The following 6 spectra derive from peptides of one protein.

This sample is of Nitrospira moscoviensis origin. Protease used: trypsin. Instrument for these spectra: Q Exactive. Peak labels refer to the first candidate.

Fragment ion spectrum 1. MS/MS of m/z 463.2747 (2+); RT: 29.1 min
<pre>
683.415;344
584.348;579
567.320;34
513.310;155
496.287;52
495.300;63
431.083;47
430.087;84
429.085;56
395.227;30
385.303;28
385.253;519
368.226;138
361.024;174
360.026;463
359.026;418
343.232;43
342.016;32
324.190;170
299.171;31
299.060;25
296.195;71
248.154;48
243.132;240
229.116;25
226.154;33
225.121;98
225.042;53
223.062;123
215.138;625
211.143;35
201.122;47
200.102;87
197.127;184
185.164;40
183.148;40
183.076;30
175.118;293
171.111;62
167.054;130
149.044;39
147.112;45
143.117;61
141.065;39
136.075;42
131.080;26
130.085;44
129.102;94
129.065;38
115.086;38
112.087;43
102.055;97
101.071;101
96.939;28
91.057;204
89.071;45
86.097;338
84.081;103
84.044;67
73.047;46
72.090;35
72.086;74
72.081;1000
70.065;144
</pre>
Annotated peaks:
175.12 → y1
385.25 → y3
513.31 → y4
584.35 → y5
683.42 → y6
243.13 → b2
368.23 → y3-NH3
495.30 → y4-H2O
496.29 → y4-NH3
567.32 → y5-NH3
225.12 → b2-H2O
324.19 → b3-H2O
395.23 → b4-H2O
102.06 → a1
215.14 → a2
143.12 → int. VA-CO
171.11 → int. VA
183.15 → int. PI-CO
200.10 → int. AQ
211.14 → int. PI
299.17 → int. VAQ
70.07 → imm P
72.08 → imm V
84.04 → imm E-H2O
86.10 → imm L/I
101.07 → imm Q
112.09 → imm R-NH3
Potential peptides:
  ELVAQPIR | 99%

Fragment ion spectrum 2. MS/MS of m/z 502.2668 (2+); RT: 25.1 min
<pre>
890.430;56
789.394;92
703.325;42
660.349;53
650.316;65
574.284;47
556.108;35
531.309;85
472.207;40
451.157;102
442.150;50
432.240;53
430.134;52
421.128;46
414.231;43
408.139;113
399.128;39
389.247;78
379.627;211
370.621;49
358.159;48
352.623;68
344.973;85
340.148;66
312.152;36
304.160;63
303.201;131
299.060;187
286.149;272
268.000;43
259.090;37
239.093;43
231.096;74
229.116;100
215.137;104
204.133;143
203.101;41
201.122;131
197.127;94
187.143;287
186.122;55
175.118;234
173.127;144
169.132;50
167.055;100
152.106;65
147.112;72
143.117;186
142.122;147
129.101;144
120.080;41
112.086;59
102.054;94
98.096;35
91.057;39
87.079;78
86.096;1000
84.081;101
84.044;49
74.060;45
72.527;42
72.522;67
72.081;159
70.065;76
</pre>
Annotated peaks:
147.11 → y1
204.13 → y2
303.20 → y3
432.24 → y4
531.31 → y5
660.35 → y6
789.39 → y7
890.43 → y8
215.14 → b2
129.10 → y1-H2O
186.12 → y2-H2O
414.23 → y4-H2O
197.13 → b2-H2O
187.14 → a2
340.15 → int. EEV-H2O
358.16 → int. EEV
72.08 → imm V
74.06 → imm T
84.04 → imm E-H2O
84.08 → imm K-NH3
86.10 → imm L/I
102.05 → imm E
Potential peptides:
  LTEEVEVGK | 99%

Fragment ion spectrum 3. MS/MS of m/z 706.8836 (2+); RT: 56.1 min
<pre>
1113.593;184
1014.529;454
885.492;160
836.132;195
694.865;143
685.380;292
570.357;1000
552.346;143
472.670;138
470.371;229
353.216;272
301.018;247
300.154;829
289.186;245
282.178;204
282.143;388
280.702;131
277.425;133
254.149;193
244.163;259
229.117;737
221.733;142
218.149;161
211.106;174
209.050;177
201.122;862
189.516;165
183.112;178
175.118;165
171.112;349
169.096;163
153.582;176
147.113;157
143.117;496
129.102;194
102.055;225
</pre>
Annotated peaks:
147.11 → y1
218.15 → y2
289.19 → y3
570.36 → y6
685.38 → y7
885.49 → y9
1014.53 → y10
1113.59 → y11
229.12 → b2
300.15 → b3
129.10 → y1-H2O
211.11 → b2-H2O
282.14 → b3-H2O
102.06 → a1
201.12 → a2
143.12 → int. VA-CO
169.10 → int. PA
171.11 → int. VA
282.18 → int. PAL
353.22 → int. PALA
Potential peptides:
  EVAVESIDPALAAK | 99%

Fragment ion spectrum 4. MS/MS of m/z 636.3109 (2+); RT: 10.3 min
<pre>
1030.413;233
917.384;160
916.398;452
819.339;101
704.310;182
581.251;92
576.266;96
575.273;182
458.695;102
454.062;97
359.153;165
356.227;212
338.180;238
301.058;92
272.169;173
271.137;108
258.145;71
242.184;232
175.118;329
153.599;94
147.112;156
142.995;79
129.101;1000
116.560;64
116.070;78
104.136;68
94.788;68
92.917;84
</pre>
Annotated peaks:
175.12 → y1
575.27 → y5
704.31 → y6
819.34 → y7
916.40 → y8
458.70 → y8^2+
242.18 → b2
356.23 → b3
Potential peptides:
  LKNPDEPSSER | 99%

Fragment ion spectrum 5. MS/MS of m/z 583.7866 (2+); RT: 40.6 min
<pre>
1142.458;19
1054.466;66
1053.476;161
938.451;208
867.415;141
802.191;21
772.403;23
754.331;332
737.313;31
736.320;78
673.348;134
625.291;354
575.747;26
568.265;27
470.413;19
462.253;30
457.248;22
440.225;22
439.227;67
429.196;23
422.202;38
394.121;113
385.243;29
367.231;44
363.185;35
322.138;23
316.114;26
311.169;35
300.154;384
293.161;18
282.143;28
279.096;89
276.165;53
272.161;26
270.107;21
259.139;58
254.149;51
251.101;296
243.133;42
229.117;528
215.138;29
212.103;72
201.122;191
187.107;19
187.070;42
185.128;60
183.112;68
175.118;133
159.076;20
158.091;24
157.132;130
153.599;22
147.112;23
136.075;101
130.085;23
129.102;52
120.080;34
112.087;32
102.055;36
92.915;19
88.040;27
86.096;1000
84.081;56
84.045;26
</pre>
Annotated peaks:
175.12 → y1
276.17 → y2
439.23 → y3
568.27 → y4
625.29 → y5
754.33 → y6
867.42 → y7
938.45 → y8
1053.48 → y9
229.12 → b2
300.15 → b3
158.09 → y1-NH3
259.14 → y2-NH3
422.20 → y3-NH3
736.32 → y6-H2O
282.14 → b3-H2O
201.12 → a2
272.16 → a3
157.13 → int. AL-CO
159.08 → int. DA-CO
185.13 → int. AL
187.07 → int. DA
215.14 → int. LE-CO
243.13 → int. LE
316.11 → int. EGE
429.20 → int. DALE
84.05 → imm E-H2O
86.10 → imm L/I
88.04 → imm D
102.06 → imm E
112.09 → imm R-NH3
136.08 → imm Y
Potential peptides:
  IDALEGEYTR | 99%

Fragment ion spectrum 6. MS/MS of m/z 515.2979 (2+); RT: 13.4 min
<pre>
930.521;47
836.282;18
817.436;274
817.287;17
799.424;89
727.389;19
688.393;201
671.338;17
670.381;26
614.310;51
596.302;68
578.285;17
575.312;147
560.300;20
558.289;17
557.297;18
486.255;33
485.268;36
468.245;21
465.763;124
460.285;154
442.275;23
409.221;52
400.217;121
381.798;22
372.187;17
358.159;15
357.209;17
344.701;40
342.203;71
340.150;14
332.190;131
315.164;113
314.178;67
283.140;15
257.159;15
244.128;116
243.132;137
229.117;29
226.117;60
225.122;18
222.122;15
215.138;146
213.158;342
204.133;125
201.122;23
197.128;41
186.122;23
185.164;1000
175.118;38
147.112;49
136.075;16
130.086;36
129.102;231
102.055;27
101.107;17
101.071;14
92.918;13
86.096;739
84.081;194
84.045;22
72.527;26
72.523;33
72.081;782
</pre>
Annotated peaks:
147.11 → y1
204.13 → y2
332.19 → y3
460.29 → y4
575.31 → y5
688.39 → y6
344.70 → y6^2+
817.44 → y7
409.22 → y7^2+
930.52 → y8
465.76 → y8^2+
213.16 → b2
342.20 → b3
129.10 → y1-H2O
130.09 → y1-NH3
186.12 → y2-H2O
314.18 → y3-H2O
315.16 → y3-NH3
442.28 → y4-H2O
557.30 → y5-H2O
558.29 → y5-NH3
670.38 → y6-H2O
799.42 → y7-H2O
400.22 → y7-H2O^2+
185.16 → a2
201.12 → int. ID-CO
215.14 → int. LE-CO
225.12 → int. LE-H2O
229.12 → int. ID
243.13 → int. LE
244.13 → int. DK
257.16 → int. KQ
340.15 → int. EID-H2O
357.21 → int. IDK
358.16 → int. EID
372.19 → int. DKQ
485.27 → int. IDKQ
486.26 → int. EIDK
72.08 → imm V
84.05 → imm E-H2O
84.08 → imm K-NH3
86.10 → imm L/I
101.07 → imm Q
101.11 → imm K
102.06 → imm E
Potential peptides:
  VLEIDKQGK | 99%

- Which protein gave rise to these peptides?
  Polyribonucleotide nucleotidyltransferase (pnp, A0A0K2GJQ2).

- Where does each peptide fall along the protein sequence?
  EVAVESIDPALAAK (230-243), ELVAQPIR (246-253), LKNPDEPSSER (279-289), IDALEGEYTR (363-372), LTEEVEVGK (613-621), VLEIDKQGK (674-682).

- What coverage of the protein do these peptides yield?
  covered=61; length=705 residues; coverage=9%